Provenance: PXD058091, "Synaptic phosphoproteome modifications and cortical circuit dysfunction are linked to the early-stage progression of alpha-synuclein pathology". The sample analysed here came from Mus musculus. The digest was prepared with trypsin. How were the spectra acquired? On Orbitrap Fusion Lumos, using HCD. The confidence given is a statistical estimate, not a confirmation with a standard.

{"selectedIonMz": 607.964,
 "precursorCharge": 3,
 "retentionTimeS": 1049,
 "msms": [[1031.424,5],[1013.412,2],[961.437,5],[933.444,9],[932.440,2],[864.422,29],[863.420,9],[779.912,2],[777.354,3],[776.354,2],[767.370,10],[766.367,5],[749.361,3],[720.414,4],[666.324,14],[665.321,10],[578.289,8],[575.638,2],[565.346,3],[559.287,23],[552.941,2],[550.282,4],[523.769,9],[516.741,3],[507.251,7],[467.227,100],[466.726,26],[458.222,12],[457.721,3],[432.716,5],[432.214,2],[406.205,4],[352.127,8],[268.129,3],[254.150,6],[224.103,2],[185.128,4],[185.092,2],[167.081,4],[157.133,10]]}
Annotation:
432.21 → y3+
933.44 → b8+
467.23 → b8++
559.29 → b10++
458.22 → b8-H2O++
550.28 → b10-H2O++
157.13 → AI-CO internal
185.13 → AI internal
Sequence: KQC[Carbamidomethyl]SSLQTAISDAEQR
Assignment confidence: possible, 55%
Observed mass: 1820.870 Da